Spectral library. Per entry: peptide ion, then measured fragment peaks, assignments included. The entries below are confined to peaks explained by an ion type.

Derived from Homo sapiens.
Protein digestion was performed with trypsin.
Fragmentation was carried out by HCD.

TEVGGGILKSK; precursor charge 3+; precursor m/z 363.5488
115.051 1 internal GG
129.102 38 y1-H2O+
130.087 8 y1-NH3+
143.118 7 internal GI-CO
147.113 11 y1+
157.097 14 internal VG
171.113 3 internal GI
172.071 3 internal GGG
201.124 19 internal EV-CO
203.103 90 a2+
211.107 5 internal EV-H2O
213.086 7 b2-H2O+
214.118 3 internal VGG
216.135 8 y2-H2O+
228.134 5 internal GGI
229.118 4 internal EV
231.098 47 b2+
234.145 24 y2+
238.165 3 y4++
242.187 15 internal LK
271.140 4 internal VGGG
285.156 15 internal GGGI
294.707 2 y5++
323.219 8 y6++
341.218 3 internal GGIL
344.229 5 y3-H2O+
351.729 17 y7++
371.236 4 y8-H2O++
380.240 69 y8++
420.766 3 y9-H2O++
429.774 39 y9++
457.312 5 y4-H2O+
475.324 47 y4+
483.220 4 b6-H2O+
485.290 14 y10-H2O++
494.294 3 y10++
501.228 1 b6+
588.408 6 y5+
645.432 13 y6+
702.452 29 y7+
741.461 6 y8-H2O+
759.472 100 y8+
Match probability: 0.99

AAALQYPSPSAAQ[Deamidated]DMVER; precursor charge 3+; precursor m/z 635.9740
101.071 37 imm. Q
102.056 49 imm. E
115.087 42 a2+
136.076 100 imm. Y
143.082 45 b2+
175.119 51 y1+
214.118 76 b3+
299.208 27 a4+
304.162 13 y2+
327.203 36 b4+
403.228 24 y3+
455.262 12 b5+
534.269 49 y4+
543.750 12 y10-H2O++
552.750 80 y10++
601.304 13 b6-NH3+
618.315 42 b6+
649.297 96 y5+
726.324 13 y13++
726.826 14 y13++ isotope
778.342 70 y6+
849.368 70 y7+
920.411 48 y8+
1007.432 29 y9+
1104.496 31 y10+
Match probability: 0.99